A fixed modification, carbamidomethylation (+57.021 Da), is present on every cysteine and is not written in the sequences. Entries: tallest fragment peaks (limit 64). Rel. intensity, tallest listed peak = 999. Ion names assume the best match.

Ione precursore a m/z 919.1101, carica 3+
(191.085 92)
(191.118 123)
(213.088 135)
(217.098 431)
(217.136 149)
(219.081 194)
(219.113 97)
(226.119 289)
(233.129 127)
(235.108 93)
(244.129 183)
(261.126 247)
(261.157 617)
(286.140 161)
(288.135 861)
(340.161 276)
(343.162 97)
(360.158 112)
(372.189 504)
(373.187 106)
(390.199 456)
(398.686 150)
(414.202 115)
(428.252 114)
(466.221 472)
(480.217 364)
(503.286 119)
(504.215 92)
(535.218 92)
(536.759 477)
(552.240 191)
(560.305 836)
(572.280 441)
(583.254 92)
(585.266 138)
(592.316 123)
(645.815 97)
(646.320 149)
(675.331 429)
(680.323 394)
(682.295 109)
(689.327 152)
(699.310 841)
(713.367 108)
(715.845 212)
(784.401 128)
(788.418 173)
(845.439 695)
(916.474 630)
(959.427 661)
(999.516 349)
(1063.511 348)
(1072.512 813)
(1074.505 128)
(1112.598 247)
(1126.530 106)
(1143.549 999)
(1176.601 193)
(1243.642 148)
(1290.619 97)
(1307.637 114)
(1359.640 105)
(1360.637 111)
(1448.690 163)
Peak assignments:
261.157 y2 +NK
390.199 y3 +E
503.286 y4 +I
560.305 y5 +G
675.331 y6 +D
788.418 y7 +L
845.439 y8 +G
916.474 y9 +A
1063.511 y10 +M(+15.99)
1176.601 y11 +L
1307.637 y12 +M
360.158 b3 +FPD
585.266 b6 +PGA
699.310 b7 +N
959.427 b9 +PY
1072.512 b10 +L
1143.549 b11 +A
1290.619 b12 +F
1448.690 b14 +SA
244.129 y2-NH3
372.189 y3-H2O
999.516 y10-CH4SO
1112.598 y11-CH4SO
1243.642 y12-CH4SO
645.815 y12-NH3^2+
1126.530 b11-NH3
1359.640 b13-H2O
1360.637 b13-NH3
217.136 a2
191.085 M(+15.99)A-CO internal
191.118 AF-CO internal
213.088 PD internal
217.098 FS-H2O internal
219.081 M(+15.99)A internal
219.113 AF internal
226.119 PGA internal
233.129 PY-CO internal
235.108 FS internal
261.126 PY internal
286.140 GLD internal
340.161 PGAN internal
343.162 GLDG internal
414.202 GIEN internal
552.240 PDPGAN internal
592.316 PYLAF internal
646.320 y12-NH3^2+ isotope
Candidate: FPDPGANPYLAFSAMLM(+15.99)AGLDGIENK [65%]; PFDPGANPYLAFSAMLM(+15.99)AGLDGIENK [35%]
The order of two neighbouring residues is in doubt.

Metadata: The analysed material came from Nitrospira moscoviensis. Sample conditions: strain: M-1; genome: NZ_CP011801.1; material: cells; medium: NOB mineral salts medium with nitrite; setting: membrane bioreactor, steady state; extract: membrane protein fraction (DDM solubilised). The protease used was trypsin. The mass spectrometer was Q Exactive.